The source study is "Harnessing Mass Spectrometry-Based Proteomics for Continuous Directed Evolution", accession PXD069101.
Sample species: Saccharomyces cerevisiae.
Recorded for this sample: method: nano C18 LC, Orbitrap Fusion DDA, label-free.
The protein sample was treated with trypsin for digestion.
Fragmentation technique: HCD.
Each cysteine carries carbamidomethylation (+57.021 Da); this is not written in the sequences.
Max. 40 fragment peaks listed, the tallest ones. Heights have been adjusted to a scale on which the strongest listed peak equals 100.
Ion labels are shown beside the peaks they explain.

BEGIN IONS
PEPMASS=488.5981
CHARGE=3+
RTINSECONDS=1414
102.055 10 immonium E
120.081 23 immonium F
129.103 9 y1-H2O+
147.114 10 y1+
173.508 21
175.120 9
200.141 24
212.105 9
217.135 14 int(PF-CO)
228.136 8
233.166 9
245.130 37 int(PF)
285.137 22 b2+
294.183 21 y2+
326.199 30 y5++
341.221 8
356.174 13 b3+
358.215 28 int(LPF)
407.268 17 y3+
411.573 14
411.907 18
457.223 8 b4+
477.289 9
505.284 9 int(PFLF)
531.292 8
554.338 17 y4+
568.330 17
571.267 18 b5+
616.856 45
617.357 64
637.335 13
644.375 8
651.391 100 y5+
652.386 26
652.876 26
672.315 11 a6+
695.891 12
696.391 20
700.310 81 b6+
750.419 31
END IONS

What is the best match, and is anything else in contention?
FHATNELPFLFK - 99%

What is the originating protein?
Mannose-6-phosphate isomerase (PMI40, P29952), residues 87 to 98.

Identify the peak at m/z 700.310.
m/z 700.310 is identified as b6+, representing the first 6 residues (FHATNE), charge 1+.

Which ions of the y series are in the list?
y1, y2, y3, y4 and y5.